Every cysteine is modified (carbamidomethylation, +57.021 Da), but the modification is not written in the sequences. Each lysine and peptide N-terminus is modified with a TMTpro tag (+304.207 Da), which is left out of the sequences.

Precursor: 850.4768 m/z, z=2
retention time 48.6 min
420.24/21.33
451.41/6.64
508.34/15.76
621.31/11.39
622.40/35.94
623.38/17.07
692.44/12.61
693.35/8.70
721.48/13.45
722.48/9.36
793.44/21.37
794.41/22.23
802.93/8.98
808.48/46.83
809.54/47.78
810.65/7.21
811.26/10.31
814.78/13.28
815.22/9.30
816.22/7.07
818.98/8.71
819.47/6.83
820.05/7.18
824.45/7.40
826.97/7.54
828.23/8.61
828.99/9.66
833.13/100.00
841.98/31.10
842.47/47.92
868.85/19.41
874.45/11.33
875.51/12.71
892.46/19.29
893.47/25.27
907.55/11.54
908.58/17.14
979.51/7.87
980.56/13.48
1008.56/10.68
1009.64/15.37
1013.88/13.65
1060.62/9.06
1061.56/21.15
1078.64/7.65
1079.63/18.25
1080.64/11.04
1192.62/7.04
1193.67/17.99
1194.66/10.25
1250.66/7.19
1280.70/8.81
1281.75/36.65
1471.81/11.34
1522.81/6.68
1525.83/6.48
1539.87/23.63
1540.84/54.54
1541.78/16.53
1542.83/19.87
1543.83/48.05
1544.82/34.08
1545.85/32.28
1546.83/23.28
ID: DSNATVSVNGK
Confidence in the match: confident
Modifications: only the fixed ones
Chemical formula: C59[13C]14H124N16[15N]4O25
Calculated monoisotopic mass: 1698.9398 Da
Bond coverage: 10 of 10
Residues the ladder does not order: none
Annotation: b1 (420.24), y1 (451.41), y2 (508.34), b3 (621.31), y3 (622.40), y3 isotope (623.38), b4 (692.44), y4 (721.48), b5 (793.44), y5 (808.48), b6-H2O (874.45), b6-NH3 (875.51), b6 (892.46), y6 (907.55), b7 (979.51), y7 (1008.56), b8-H2O (1060.62), b8-NH3 (1061.56), b8 (1078.64), y8 (1079.63), y8 isotope (1080.64), b9 (1192.62), y9 (1193.67), y9 isotope (1194.66), y10 (1280.70)

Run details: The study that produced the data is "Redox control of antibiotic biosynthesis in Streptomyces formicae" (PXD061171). Sample origin: Streptomyces formicae. Conditions of this sample: material: whole-cell biomass; medium: SFM agar; time: 5 days growth. enzyme=trypsin. Instrument: Orbitrap Eclipse (fragmentation by CID). MS2 resolution: low (0.5 m/z tolerance).